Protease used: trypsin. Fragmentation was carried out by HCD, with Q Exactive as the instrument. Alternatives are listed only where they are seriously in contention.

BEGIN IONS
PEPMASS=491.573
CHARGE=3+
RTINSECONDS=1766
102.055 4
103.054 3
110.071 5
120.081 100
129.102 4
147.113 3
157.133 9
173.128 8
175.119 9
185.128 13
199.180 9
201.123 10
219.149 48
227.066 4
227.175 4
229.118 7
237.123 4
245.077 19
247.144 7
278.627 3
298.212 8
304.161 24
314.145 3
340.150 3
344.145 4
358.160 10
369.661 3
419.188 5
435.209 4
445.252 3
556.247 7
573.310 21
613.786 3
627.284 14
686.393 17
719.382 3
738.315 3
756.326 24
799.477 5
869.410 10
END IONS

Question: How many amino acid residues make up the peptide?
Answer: Number of residues: 12.

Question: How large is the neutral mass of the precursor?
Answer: Take the m/z, subtract 1.00728, multiply what remains by 3, and you get 1471.697 Da.

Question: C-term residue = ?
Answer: Arginine, written R.

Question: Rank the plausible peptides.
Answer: FVEDLIEAHDER 0.99

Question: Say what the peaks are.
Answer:
* 175.12 = y1
* 304.16 = y2
* 419.19 = y3
* 556.25 = y4
* 278.63 = y4^2
* 627.28 = y5
* 314.15 = y5^2
* 756.33 = y6
* 869.41 = y7
* 435.21 = y7^2
* 613.79 = y10^2
* 247.14 = b2
* 738.32 = y6-H2O
* 369.66 = y6-H2O^2
* 219.15 = a2
* 199.18 = int(LI-CO)
* 201.12 = int(VE-CO)
* 227.07 = int(ED-H2O)
* 227.18 = int(LI)
* 229.12 = int(VE)
* 245.08 = int(ED)
* 340.15 = int(EDL-H2O)
* 344.15 = int(VED)
* 358.16 = int(EDL)
* 102.06 = imm E
* 110.07 = imm H
* 120.08 = imm F
Likely interfering peptide: ALIIGAGGVGR, 2+, precursor 492.30. Ions: b2 185.13, b3 298.21, y5 445.25, y7 573.31, y8 686.39, y9 799.48